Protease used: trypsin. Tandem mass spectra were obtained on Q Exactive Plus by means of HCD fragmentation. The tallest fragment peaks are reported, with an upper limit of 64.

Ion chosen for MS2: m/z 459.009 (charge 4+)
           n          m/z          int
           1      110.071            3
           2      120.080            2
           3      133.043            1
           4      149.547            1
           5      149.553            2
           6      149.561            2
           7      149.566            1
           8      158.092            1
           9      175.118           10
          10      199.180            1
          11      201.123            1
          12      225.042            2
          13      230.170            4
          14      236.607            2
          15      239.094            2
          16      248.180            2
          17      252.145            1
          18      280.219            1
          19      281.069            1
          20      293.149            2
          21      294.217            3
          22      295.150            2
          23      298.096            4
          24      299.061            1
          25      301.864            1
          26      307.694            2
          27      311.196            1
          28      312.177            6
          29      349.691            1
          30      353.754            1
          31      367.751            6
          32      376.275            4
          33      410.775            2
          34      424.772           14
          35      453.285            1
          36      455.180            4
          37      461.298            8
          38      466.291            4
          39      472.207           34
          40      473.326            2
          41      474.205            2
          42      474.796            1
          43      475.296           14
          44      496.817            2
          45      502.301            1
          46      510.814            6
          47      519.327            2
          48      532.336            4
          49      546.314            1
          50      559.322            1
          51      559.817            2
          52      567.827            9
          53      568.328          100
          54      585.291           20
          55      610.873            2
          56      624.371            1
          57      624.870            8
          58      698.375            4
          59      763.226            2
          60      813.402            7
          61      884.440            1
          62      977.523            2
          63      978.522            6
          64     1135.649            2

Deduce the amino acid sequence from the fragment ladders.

The precursor ion (m/z 459.009, charge 4+) has a neutral mass of 1832.007 Da.

Series: y; read from: C-terminus; start: water plus a proton (19.018):
y1 175.118: +156.100 = R
y2 312.177: +137.059 = H
y3 472.207: +160.030 = C(+57.02)
y4 585.291: +113.084 = L/I
y5 698.375: +113.084 = L/I
y6 813.402: +115.027 = D
y7 884.440: +71.038 = A
Difference between MH+ and the last y ion: 948.57 = a gap, not read here

Reading, N- to C-terminus: [948.57]ADLLC(+57.02)HR (unresolved stretches are given as masses). Any L could be I.

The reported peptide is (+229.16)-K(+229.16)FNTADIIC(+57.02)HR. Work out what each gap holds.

(+229.16)-K(+229.16)FNT accounts for the 948.57 gap (calc. 948.580).
The peptide's calculated mass is 1832.013 Da.

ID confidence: 0.99
Peak annotations: 110.071 [imm H], 120.080 [imm F], 133.043 [imm C(cam)], 158.092 [y1-NH3+], 175.118 [y1+], 230.170 [tag ion], 236.607 [y3++], 293.149 [y4++], 294.217 [b1++], 295.150 [y2-NH3+], 298.096 [C(+57.02)H internal], 312.177 [y2+], 349.691 [y5++], 367.751 [b2++], 424.772 [b3++], 455.180 [y3-NH3+], 466.291 [b4-H2O++], 472.207 [y3+], 475.296 [b4++], 502.301 [b5-NH3++], 510.814 [b5++], 559.322 [b6-H2O++], 559.817 [b6-NH3++], 568.328 [b6++], 585.291 [y4+], 624.870 [b7++], 698.375 [y5+], 813.402 [y6+], 884.440 [y7+], 1135.649 [b6+]